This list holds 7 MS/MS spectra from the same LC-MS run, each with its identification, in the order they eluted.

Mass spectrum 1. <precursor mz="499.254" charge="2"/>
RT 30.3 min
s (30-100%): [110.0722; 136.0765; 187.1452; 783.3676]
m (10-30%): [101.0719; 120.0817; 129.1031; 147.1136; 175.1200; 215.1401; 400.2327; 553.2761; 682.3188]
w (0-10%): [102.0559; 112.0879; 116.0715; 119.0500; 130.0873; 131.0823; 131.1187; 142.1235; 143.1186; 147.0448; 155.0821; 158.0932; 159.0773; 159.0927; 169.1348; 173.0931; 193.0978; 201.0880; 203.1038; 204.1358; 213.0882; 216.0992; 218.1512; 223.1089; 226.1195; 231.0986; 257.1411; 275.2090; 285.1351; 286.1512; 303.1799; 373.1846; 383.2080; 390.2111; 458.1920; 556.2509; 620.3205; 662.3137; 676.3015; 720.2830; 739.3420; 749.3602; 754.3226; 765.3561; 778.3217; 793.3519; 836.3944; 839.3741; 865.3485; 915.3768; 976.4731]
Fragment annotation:
m/z 175.12: y_1 +R
m/z 303.18: y_2 +Q
m/z 390.21: y_3 +S
m/z 553.28: y_4 +Y
m/z 682.32: y_5 +E
m/z 783.37: y_6 +T
m/z 215.14: b_2 +TL
m/z 158.09: y_1-NH3
m/z 286.15: y_2-NH3
m/z 373.18: y_3-NH3
m/z 765.36: y_6-H2O
m/z 187.15: a_2
m/z 203.10: internal TE-CO
m/z 213.09: internal TE-H2O
m/z 216.10: internal SQ
m/z 231.10: internal TE
m/z 101.07: Q immonium
m/z 102.06: E immonium
m/z 112.09: R-NH3 immonium
m/z 136.08: Y immonium
Likeliest peptide: TLTEYSQR (almost certain)
Intensity explained: 60%
Bond coverage: 6 of 7
Protein's organism: Candida albicans
Observed mass: 996.493 Da

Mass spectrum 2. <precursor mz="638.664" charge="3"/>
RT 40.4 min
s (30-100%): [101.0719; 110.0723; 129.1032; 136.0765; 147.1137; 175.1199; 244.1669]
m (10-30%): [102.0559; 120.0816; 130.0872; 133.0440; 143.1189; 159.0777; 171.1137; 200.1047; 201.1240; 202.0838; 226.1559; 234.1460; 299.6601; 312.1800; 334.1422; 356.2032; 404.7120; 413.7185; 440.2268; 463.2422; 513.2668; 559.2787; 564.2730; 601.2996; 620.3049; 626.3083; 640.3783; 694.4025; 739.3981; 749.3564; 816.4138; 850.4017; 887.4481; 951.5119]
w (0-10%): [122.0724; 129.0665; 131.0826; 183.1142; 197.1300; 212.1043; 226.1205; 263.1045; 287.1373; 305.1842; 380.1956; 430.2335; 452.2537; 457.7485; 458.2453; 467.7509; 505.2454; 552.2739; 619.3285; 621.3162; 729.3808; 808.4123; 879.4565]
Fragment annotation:
m/z 175.12: y_1 +R
m/z 564.27: y_5
m/z 749.36: y_7 +GQ
m/z 850.40: y_8 +T
m/z 200.10: b_2 +QA
m/z 356.20: b_3 +R
m/z 694.40: b_6 +PLQ
m/z 951.51: b_8 +QE
m/z 101.07: a_1
m/z 102.06: E immonium
Likeliest peptide: QARPLQQELTGQSSTNR (highly likely)
Intensity explained: 19%
Bond coverage: 8 of 16
Protein's organism: Candida albicans
Observed mass: 1912.970 Da

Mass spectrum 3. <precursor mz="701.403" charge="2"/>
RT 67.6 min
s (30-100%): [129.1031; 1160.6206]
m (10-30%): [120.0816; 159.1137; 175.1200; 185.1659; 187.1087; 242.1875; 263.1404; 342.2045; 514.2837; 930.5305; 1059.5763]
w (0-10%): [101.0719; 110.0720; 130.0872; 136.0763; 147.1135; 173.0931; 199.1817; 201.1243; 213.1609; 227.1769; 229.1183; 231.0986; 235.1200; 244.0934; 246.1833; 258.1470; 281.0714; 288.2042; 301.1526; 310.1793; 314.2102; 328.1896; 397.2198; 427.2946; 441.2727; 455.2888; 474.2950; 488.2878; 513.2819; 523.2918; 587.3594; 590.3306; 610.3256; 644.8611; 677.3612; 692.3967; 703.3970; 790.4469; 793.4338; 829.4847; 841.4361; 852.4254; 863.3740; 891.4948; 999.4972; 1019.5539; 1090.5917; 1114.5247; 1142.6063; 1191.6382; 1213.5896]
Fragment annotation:
m/z 175.12: y_1 +R
m/z 488.29: y_4 +ELA
m/z 587.36: y_5 +V
m/z 829.48: y_7 +EI
m/z 930.53: y_8 +T
m/z 1059.58: y_9 +E
m/z 1160.62: y_10 +T
m/z 644.86: y_11^2 +K
m/z 242.19: b_2 +LK
m/z 1142.61: y_10-H2O
m/z 513.28: b_9-H2O^2
m/z 692.40: p-H2O^2
m/z 342.20: internal EIV
m/z 455.29: internal IVEL
Likeliest peptide: LKTETEIVELAR (almost certain)
Intensity explained: 27%
Bond coverage: 8 of 11
Protein's organism: Candida albicans
Observed mass: 1400.791 Da
Likely also present: IVTAQTISGTGSLR (2+), giving b_2 213.16, y_2 288.20, b_3 314.21, y_6 590.33, y_7 677.36, y_8 790.45, y_9 891.49, y_10 1019.55, y_11 1090.59, y_12 1191.64

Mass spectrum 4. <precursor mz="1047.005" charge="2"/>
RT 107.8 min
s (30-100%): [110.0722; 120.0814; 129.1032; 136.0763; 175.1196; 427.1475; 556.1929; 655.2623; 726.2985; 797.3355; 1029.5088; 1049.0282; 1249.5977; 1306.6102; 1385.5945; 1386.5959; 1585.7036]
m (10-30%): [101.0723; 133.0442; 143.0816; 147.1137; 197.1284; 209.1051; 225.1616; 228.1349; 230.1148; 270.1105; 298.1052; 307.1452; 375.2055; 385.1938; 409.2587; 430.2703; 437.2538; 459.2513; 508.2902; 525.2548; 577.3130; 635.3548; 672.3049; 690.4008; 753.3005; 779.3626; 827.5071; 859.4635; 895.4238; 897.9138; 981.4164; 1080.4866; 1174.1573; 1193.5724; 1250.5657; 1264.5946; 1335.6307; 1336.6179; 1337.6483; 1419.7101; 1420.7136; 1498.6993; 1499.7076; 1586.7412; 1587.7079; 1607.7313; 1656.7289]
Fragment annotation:
m/z 175.12: y_1 +R
m/z 635.35: y_5
m/z 1385.59: y_13
m/z 1498.70: y_14 +I
m/z 1585.70: y_15 +S
m/z 1656.73: y_16 +A
m/z 437.25: b_4
m/z 508.29: b_5 +A
m/z 672.30: b_14^2
m/z 577.31: b_6-H2O
m/z 690.40: b_7-H2O
m/z 409.26: a_4
m/z 228.13: internal IGG
m/z 110.07: H immonium
m/z 120.08: F immonium
m/z 1386.60: y_13 isotope
m/z 1499.71: y_14 isotope
Likeliest peptide: VTVHASIGGTSMSDDIEAFR (highly likely)
Intensity explained: 31%
Bond coverage: 7 of 19
Protein's organism: Candida albicans
Observed mass: 2091.995 Da

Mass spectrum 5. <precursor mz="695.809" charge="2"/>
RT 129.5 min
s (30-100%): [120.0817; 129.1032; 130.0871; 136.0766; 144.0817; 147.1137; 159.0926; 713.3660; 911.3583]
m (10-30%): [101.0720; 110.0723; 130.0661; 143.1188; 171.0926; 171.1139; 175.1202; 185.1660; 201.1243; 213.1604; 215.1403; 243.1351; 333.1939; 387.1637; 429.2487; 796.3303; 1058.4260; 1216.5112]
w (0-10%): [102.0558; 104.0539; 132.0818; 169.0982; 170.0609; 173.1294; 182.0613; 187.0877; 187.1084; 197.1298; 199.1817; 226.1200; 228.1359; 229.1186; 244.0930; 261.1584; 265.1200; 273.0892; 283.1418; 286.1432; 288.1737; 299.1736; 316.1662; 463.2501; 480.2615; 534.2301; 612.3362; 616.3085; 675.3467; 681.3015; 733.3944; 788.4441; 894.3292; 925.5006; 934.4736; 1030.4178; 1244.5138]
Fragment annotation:
m/z 147.11: y_1 +K
m/z 333.19: y_2 +W
m/z 480.26: y_3 +F
m/z 387.16: b_3 +RDD
m/z 534.23: b_4 +F
m/z 681.30: b_5 +F
m/z 796.33: b_6 +D
m/z 911.36: b_7 +D
m/z 1058.43: b_8 +F
m/z 1244.51: b_9 +W
m/z 129.10: y_1-H2O
m/z 130.09: y_1-NH3
m/z 316.17: y_2-NH3
m/z 1216.51: y_9-H2O
m/z 894.33: b_7-NH3
m/z 120.08: F immonium
m/z 159.09: W immonium
Likeliest peptide: RDDFFDDFWK (almost certain)
Intensity explained: 49%
Bond coverage: 7 of 9
Protein's organism: Candida albicans
Observed mass: 1389.603 Da

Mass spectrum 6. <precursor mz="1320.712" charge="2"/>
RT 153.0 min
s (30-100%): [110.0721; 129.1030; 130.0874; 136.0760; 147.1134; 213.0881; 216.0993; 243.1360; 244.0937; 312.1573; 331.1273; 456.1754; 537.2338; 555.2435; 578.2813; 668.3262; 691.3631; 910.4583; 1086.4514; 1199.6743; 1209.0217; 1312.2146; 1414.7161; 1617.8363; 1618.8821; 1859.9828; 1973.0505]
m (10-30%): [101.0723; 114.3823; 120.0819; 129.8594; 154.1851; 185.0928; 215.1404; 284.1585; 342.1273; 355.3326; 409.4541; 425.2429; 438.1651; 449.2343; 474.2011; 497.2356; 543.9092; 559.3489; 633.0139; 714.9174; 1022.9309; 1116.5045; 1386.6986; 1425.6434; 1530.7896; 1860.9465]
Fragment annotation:
m/z 147.11: y_1 +K
m/z 449.23: y_4 +QSS
m/z 578.28: y_5 +E
m/z 691.36: y_6 +L
m/z 1859.98: y_16
m/z 244.09: b_2 +EN
m/z 456.18: b_4 +PD
m/z 555.24: b_5 +V
m/z 668.33: b_6 +L
m/z 910.46: b_8 +IE
m/z 129.10: y_1-H2O
m/z 130.09: y_1-NH3
m/z 438.17: b_4-H2O
m/z 537.23: b_5-H2O
m/z 216.10: a_2
m/z 312.16: internal PDV
m/z 425.24: internal PDVL
m/z 101.07: Q immonium
Likeliest peptide: ENPDVLIEISEIKDQLLLEQSSK (highly likely)
Intensity explained: 38%
Bond coverage: 10 of 22
Protein's organism: Candida albicans
Observed mass: 2639.409 Da

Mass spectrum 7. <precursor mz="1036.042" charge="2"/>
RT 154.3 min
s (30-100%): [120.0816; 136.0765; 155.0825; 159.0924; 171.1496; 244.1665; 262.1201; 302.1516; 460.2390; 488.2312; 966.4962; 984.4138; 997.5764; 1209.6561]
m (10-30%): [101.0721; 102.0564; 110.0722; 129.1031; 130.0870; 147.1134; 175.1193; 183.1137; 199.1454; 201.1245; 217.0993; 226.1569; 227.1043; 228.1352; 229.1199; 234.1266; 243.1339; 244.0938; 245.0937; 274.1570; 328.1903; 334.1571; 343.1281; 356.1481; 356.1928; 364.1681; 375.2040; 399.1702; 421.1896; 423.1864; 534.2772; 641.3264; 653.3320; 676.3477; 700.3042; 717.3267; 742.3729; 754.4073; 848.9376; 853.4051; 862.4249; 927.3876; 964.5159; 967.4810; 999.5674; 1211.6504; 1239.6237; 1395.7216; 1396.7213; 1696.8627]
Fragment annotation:
m/z 147.11: y_1 +K
m/z 244.17: y_2 +P
m/z 997.58: y_9
m/z 1209.66: y_11 +PD
m/z 1395.72: y_12 +W
m/z 1696.86: y_15 +PGF
m/z 848.94: y_15^2
m/z 262.12: b_2 +FN
m/z 375.20: b_3 +L
m/z 676.35: b_6 +PGF
m/z 862.42: b_7 +W
m/z 129.10: y_1-H2O
m/z 130.09: y_1-NH3
m/z 226.16: y_2-H2O
m/z 245.09: b_2-NH3
m/z 234.13: a_2
m/z 302.15: internal PGF
m/z 356.19: internal LNQ
m/z 399.17: internal WPD
m/z 488.23: internal PGFW
m/z 641.33: internal PSTLNQ
m/z 101.07: Q immonium
m/z 120.08: F immonium
m/z 159.09: W immonium
m/z 1396.72: y_12 isotope
Likeliest peptide: FNLPGFWPDPSTLNQIPK (highly likely)
Intensity explained: 51%
Bond coverage: 7 of 17
Protein's organism: Candida albicans
Observed mass: 2070.069 Da

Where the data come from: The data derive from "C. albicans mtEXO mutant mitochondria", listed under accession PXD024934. Taxonomy: Candida albicans. Recorded for this sample: material: isolated mitochondria; extract: FASP trypsin digest. The protease used was trypsin. Mass spectrometer: LTQ Orbitrap Elite. Fragmentation method: HCD.